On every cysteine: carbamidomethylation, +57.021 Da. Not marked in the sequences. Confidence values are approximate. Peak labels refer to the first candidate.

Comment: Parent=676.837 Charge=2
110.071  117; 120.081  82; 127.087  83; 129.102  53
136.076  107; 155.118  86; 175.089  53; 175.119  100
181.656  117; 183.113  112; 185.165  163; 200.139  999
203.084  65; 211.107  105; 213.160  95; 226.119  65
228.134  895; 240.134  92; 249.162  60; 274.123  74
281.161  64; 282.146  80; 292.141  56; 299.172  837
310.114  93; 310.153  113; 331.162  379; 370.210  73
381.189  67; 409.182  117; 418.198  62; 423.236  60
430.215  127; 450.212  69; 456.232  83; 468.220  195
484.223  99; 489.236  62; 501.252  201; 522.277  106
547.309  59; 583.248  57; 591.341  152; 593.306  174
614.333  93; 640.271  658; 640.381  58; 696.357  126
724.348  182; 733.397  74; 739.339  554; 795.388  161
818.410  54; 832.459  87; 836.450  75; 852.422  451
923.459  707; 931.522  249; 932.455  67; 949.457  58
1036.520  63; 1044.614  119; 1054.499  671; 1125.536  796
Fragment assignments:
| m/z | ion |
|---|---|
| 331.162 | y4 |
| 468.220 | y5 +H |
| 583.248 | y6 +D |
| 640.271 | y7 +G |
| 739.339 | y8 +V |
| 852.422 | y9 +L |
| 923.459 | y10 +A |
| 1054.499 | y11 +M |
| 1125.536 | y12 +A |
| 228.134 | b2 +NL |
| 299.172 | b3 +A |
| 430.215 | b4 +M |
| 501.252 | b5 +A |
| 614.333 | b6 +L |
| 450.212 | y5-H2O |
| 211.107 | b2-NH3 |
| 281.161 | b3-H2O |
| 282.146 | b3-NH3 |
| 484.223 | b5-NH3 |
| 200.139 | a2 |
| 175.089 | int AM-CO |
| 185.165 | int LV-CO |
| 203.084 | int AM |
| 213.160 | int LV |
| 226.119 | int PGA |
| 274.123 | int AMA |
| 292.141 | int HPG |
| 310.114 | int GDH |
| 409.182 | int VGDH |
| 110.071 | Imm-H |
Match: NLAMALVGDHPGAS [99%]
Modifications: none; Chemical formula: C57H93N17O19S; Monoisotopic mass: 1351.6554 Da; Explained intensity: 73%; Bond coverage: 9 of 13; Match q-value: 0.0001; Protein: Possible dioxygenase (Rv3161c, O53311); Residues: 369-382; Neutral mass: 1351.659 Da; Residues the ladder does not order: N1-L2, P11-S14

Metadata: Biological source: Mycobacterium tuberculosis H37Rv. Digestion: trypsin. These spectra were measured on Orbitrap Eclipse.